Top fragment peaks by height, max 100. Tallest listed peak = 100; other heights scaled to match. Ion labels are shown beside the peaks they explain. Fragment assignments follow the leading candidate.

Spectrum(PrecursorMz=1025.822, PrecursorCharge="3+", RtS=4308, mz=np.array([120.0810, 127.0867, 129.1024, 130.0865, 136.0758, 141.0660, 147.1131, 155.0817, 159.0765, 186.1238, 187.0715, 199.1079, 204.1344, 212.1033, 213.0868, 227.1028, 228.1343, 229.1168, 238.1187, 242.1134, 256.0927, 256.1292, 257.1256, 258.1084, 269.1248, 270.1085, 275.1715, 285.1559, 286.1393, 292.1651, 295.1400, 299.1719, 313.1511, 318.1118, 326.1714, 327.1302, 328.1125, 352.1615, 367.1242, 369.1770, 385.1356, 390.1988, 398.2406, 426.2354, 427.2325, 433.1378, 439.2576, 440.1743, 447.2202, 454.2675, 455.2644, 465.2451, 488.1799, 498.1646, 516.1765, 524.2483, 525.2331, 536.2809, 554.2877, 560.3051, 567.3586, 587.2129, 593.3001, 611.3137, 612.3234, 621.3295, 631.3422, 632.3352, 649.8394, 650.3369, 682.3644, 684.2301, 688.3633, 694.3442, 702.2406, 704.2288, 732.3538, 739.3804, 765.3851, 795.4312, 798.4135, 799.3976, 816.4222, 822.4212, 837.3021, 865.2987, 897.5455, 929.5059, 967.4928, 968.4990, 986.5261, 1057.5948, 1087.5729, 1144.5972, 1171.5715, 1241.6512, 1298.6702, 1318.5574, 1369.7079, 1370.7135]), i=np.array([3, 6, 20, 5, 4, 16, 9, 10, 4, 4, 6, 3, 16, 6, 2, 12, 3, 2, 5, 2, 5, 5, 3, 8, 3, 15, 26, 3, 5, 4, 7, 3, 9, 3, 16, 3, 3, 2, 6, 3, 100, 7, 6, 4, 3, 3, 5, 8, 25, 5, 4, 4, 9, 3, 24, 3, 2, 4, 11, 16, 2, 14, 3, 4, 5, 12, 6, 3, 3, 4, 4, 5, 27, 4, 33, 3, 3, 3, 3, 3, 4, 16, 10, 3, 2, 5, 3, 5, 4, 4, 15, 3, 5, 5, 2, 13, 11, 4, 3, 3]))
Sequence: none found

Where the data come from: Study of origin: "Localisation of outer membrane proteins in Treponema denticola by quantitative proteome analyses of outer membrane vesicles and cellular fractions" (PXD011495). Origin (species): Treponema denticola ATCC 35405. Experimental condition: strain: ATCC 35405. Proteins were cut into peptides with trypsin. Measured on Q Exactive (HCD).